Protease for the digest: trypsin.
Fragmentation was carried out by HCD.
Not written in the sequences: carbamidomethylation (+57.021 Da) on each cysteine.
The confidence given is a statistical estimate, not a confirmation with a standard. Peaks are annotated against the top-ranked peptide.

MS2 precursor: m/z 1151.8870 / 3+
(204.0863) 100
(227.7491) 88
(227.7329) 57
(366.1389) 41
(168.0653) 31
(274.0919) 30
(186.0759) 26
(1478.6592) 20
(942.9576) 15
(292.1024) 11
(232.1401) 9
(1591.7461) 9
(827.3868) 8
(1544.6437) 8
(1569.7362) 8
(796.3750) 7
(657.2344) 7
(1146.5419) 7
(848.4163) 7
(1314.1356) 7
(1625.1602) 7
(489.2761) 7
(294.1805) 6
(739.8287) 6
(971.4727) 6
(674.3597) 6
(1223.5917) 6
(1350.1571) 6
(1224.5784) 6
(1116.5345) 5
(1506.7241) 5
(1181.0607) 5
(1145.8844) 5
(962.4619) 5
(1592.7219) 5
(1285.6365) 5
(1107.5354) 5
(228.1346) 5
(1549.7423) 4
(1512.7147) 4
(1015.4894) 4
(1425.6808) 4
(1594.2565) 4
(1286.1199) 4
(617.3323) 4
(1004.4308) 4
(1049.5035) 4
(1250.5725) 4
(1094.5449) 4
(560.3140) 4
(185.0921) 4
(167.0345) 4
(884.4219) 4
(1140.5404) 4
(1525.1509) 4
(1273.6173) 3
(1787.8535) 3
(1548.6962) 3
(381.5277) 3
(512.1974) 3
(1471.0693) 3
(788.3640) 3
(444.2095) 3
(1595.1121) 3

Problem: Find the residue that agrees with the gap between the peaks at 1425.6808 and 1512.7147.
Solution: The separation is 87.0339, consistent with serine (S) at residue mass 87.0320.

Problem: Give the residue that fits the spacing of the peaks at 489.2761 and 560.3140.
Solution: Here the gap is 71.0379, a match for alanine (A) with its residue mass of 71.0371.

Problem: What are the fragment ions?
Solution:
y2 +GR	232.14
y5 +GTV	489.28
y6 +A	560.31
y7 +G	617.33
y8 +G	674.36
y10 +SS	848.42
y11 +N	962.46
y12 +S	1049.50
y14 +SN	1250.57
y17 +GGN	1478.66
y17^2	739.83
y18 +L	1591.75
y18^2	796.38
y20 +PV	1787.85
y21^2 +P	942.96
y22^2 +G	971.47
y28^2	1285.64
y29^2 +G	1314.14
b3 +GAV	228.13
b5 +ES	444.21
b9	827.39
b10 +G	884.42
b12 +PL	1094.54
b13 +E	1223.59
b15 +TT	1425.68
b16 +S	1512.71
b17 +G	1569.74
y25-NH3^2	1107.54
precursor-H2O^3	1145.88
internal PPV	294.18

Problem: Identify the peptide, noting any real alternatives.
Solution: {"GAVESPSQAGPLETTSGPPVLGGNSNSNSSGGAGTVGR": "99%"}

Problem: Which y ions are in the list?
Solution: y2, y5, y6, y7, y8, y10, y11, y12, y14, y17, y18, y20, y21, y22, y28 and y29.

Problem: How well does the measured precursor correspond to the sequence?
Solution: Calc. m/z 1151.8874, error -0.4 ppm.

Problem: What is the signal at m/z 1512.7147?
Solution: Identity of m/z 1512.7147: b16 - the first 16 residues (GAVESPSQAGPLETTS), charge 1+.